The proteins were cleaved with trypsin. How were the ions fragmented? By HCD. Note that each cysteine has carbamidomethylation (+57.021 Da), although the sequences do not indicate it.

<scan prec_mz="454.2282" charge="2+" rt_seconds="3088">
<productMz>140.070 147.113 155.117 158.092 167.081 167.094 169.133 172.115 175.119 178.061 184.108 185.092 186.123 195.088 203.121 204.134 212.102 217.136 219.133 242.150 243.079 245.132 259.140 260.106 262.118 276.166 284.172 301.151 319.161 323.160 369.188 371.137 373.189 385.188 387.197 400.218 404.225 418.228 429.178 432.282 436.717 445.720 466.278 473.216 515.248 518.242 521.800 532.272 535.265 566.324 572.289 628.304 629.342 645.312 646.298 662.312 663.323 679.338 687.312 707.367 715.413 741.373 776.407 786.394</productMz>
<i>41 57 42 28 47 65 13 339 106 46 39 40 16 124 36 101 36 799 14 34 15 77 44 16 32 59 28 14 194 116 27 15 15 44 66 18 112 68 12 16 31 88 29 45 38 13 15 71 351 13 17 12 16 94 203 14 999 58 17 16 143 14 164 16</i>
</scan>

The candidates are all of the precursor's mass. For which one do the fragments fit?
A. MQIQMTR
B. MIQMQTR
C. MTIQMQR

Candidate B. Matched b and y ions: 6 for A, 8 for B and 2 for C.

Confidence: 0.99
Marked peaks:
175.119: y1+ +R
276.166: y2+ +T
404.225: y3+ +Q
535.265: y4+ +M
663.323: y5+ +Q
776.407: y6+ +I
245.132: b2+ +MI
373.189: b3+ +Q
158.092: y1-NH3+
259.140: y2-NH3+
387.197: y3-NH3+
518.242: y4-NH3+
645.312: y5-H2O+
646.298: y5-NH3+
323.160: y5-H2O++
217.136: a2+
242.150: int IQ
260.106: int QM